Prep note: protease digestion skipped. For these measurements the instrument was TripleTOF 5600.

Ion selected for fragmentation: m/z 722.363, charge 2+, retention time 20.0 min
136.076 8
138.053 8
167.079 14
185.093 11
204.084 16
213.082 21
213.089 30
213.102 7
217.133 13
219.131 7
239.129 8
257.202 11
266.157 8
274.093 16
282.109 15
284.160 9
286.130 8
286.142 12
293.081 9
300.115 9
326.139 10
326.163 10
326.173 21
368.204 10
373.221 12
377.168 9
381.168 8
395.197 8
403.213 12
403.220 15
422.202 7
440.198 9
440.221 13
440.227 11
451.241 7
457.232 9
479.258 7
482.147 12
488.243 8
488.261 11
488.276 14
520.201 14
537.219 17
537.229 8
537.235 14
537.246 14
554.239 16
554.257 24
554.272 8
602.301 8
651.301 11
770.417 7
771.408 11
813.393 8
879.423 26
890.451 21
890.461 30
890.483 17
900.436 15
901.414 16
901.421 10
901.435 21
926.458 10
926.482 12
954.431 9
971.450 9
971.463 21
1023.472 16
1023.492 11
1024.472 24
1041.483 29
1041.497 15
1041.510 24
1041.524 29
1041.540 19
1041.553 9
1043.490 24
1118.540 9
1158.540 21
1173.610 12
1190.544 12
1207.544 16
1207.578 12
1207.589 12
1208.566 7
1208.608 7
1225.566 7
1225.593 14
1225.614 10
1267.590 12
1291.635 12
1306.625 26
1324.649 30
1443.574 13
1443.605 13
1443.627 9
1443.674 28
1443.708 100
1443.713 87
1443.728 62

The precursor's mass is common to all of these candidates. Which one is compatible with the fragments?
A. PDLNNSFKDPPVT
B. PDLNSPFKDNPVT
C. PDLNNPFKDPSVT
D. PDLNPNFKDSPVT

Answer C: PDLNNPFKDPSVT. The matched b and y ions number 9 for A, 7 for B, 13 for C and 11 for D.

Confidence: very strong, 99%
Marked peaks: prec at 1443.713, b(2) at 213.089, b(12) at 1324.649, y(8) at 890.461, b(12)-H2O at 1306.625, b(5) at 554.257, b(9)-NH3 at 1024.472, b(3) at 326.173, y(4) at 403.220, b(9) at 1041.497, b(11) at 1225.593, b(4) at 440.221, int. PFK at 373.221, b(8) at 926.482, b(11)-H2O at 1207.578, b(6) at 651.301, b(9)-H2O at 1023.492, a(2) at 185.093, int. PSV at 284.160, y(10) at 1118.540, b(5)-NH3 at 537.229, b(4)-H2O at 422.202, y(2) at 219.131, b(11)-NH3 at 1208.566